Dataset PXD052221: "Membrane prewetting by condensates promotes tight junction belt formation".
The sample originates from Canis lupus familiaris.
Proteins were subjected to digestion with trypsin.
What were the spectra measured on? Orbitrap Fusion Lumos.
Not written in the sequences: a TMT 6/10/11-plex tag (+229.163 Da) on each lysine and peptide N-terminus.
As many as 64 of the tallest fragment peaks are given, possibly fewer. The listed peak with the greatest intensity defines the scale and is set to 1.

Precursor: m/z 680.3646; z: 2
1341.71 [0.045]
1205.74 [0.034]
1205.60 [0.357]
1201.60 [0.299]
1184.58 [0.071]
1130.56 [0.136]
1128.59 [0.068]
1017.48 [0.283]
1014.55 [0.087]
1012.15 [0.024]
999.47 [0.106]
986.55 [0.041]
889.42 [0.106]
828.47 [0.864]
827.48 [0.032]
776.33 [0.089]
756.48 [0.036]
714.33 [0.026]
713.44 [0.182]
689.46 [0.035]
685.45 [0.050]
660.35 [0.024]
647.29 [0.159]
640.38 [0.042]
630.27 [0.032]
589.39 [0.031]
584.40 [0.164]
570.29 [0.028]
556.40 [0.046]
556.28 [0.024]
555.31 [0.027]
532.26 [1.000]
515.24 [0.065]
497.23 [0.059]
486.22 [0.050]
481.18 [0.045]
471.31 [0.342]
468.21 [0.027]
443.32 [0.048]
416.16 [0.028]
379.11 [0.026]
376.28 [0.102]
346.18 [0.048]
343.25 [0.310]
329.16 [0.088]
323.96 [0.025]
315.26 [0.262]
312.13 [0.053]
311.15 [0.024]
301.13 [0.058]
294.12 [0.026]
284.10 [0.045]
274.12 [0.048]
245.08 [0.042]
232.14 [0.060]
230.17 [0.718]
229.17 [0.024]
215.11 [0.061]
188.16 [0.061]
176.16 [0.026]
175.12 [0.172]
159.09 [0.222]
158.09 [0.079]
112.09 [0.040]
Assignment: IQLEDWNGR (99%)
Molecular formula: C57[13C]4H95N16[15N]O18; Intensity explained: 76%; Cleavages seen: 8 of 8; Protein: Fibrinogen gamma chain (FGG, A0A8P0TNR1); Protein positions: 274-282; Observed mass: 1358.715 Da
Fragment matches: 112.09 immonium R-NH3, 158.09 y1-NH3, 159.09 immonium W, 175.12 y1, 215.11 y2-NH3, 230.17 whole tag, 232.14 y2, 245.08 internal ED, 301.13 internal WN, 315.26 a1, 329.16 y3-NH3, 343.25 b1, 346.18 y3, 416.16 internal DWN, 443.32 a2, 471.31 b2, 486.22 internal QLED, 515.24 y4-NH3, 532.26 y4, 556.40 a3, 584.40 b3, 630.27 y5-NH3, 647.29 y5, 685.45 a4, 713.44 b4, 776.33 y6, 828.47 b5, 889.42 y7, 986.55 a6, 999.47 y8-H2O, 1014.55 b6, 1017.48 y8, 1128.59 b7